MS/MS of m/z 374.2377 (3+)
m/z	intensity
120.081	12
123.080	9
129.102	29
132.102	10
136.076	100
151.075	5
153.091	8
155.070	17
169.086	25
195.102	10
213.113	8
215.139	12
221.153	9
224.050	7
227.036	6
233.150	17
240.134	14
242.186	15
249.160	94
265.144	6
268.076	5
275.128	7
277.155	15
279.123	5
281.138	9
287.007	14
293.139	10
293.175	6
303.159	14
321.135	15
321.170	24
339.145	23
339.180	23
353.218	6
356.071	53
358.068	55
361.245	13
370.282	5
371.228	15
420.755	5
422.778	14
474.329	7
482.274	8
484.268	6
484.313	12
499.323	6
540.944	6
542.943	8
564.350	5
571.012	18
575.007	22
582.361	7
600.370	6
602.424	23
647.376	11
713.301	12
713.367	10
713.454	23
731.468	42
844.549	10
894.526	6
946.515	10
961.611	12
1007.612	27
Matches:
- IYLEKLKTI (high, 99%)
PTMs: none
Precursor mass error: +0.8 ppm
Backbone bonds with an ion: 8 of 8
From protein: Plectin (PLEC, Q15149)
Location: 1220-1228
Organism: Homo sapiens
Order not fixed by the main ion series: none
Labelled peaks: 132.10: y1 | 136.08: imm. Y | 215.14: y2-H2O | 233.15: y2 | 249.16: a2 | 277.16: b2 | 353.22: LEK-H2O internal | 361.25: y3 | 370.28: KLK internal | 371.23: LEK internal | 422.78: y7^2 | 474.33: y4 | 484.31: LEKL internal | 499.32: EKLK internal | 602.42: y5 | 647.38: b5 | 713.45: y6-H2O | 731.47: y6 | 844.55: y7 | 1007.61: y8

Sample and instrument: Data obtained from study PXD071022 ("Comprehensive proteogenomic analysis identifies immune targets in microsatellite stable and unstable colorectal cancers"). The sample originates from Homo sapiens. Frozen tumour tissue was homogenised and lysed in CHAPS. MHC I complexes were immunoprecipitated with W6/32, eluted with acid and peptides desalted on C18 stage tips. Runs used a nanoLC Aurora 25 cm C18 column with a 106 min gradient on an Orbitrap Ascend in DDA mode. Sample details: material: primary tumor tissue (colon); clinical group: mucinous adenocarcinoma; extract: HLA class I peptides (W6/32 immunoprecipitation). Which protease was used? None; the peptides were measured undigested. Measurements were performed with Orbitrap Ascend as the instrument.